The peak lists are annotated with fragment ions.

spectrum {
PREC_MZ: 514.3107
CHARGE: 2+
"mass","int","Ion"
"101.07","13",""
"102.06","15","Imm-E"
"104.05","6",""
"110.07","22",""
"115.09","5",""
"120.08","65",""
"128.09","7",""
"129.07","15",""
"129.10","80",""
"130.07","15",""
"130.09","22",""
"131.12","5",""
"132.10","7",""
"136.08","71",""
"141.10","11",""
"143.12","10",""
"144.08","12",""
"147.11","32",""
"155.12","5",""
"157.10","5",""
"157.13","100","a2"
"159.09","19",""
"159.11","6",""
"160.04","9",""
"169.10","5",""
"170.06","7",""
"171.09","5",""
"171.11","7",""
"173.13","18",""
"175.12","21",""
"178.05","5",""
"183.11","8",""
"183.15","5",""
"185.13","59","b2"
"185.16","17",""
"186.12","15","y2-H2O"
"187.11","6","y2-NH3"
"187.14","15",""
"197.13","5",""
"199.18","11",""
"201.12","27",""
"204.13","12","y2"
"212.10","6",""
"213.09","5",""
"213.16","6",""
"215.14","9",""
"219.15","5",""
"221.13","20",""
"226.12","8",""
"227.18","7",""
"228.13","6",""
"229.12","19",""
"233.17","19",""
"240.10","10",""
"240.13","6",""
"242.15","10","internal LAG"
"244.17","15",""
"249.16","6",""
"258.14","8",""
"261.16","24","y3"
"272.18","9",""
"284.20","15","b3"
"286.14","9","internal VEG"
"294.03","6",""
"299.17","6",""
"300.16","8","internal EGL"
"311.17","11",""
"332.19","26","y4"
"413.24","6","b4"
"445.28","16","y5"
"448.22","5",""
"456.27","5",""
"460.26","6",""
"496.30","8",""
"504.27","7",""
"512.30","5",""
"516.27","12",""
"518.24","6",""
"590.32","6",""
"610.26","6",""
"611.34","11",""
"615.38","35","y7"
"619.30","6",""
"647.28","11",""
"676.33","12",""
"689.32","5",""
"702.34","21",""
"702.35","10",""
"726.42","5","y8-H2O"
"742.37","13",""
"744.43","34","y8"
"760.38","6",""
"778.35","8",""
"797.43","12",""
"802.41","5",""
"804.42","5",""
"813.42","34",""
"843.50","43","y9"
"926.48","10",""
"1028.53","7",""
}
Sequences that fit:
- AIVEGLLAGKG (0.99)
Mods: none
Matched intensity: 30%
Bonds covered: 7 of 10
Stretches of unproven order: A1-I2, G5-L6, K10-G11

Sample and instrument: Enzyme: trypsin. Fragment m/z values are singly charged equivalents where a charge could be assigned, and as recorded otherwise.